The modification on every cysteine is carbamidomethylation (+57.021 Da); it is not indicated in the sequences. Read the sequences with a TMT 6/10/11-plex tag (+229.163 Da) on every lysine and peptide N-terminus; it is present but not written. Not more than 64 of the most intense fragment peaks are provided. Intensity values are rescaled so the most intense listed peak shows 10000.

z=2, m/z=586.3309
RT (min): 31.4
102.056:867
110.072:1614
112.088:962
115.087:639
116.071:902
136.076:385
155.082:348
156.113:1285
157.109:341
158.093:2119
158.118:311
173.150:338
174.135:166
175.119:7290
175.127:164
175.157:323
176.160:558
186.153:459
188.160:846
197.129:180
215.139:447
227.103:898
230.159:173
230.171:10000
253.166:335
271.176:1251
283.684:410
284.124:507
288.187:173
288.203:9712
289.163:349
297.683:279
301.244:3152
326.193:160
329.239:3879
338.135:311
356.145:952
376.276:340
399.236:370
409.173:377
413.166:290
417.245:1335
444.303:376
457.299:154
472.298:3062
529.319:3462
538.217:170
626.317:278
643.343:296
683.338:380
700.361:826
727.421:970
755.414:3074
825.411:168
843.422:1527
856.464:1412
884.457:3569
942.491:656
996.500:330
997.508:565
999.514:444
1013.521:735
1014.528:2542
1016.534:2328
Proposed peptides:
1) VE[Methyl]GPEEIR 0.90
Modifications: methylation on E2; Elemental formula: C48[13C]4H87N12[15N]O17; Explained intensity: 77%; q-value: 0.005; Species: Mus musculus; Order not fixed by the main ion series: P4-E5
Peak annotations:
mz,ion
175.119,y1
288.203,y2
417.245,y3
643.343,y5
700.361,y6
843.422,y7
329.239,b1
472.298,b2
529.319,b3
755.414,b5
884.457,b6
157.109,y1-H2O
158.093,y1-NH3
271.176,y2-NH3
399.236,y3-H2O
626.317,y5-NH3
683.338,y6-NH3
825.411,y7-H2O
301.244,a1
444.303,a2
727.421,a5
856.464,a6
155.082,internal GP
227.103,internal PE
284.124,internal GPE
338.135,internal PEE-H2O
356.145,internal PEE
413.166,internal GPEE
102.056,imm(E)
112.088,imm(R-NH3)
230.171,intact tag

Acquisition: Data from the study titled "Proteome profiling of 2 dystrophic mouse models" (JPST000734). Sample origin: Mus musculus. Experimental condition: strain: C57BL/6 background; material: tibialis anterior muscle; health: mixed: healthy and Duchenne muscular dystrophy models; multiplexed genotypes: wild type, mdx, mdx52 (3 mice each); fraction: IEF fraction 47. Enzyme used for proteolysis: trypsin. How were the spectra acquired? On Q Exactive, using HCD.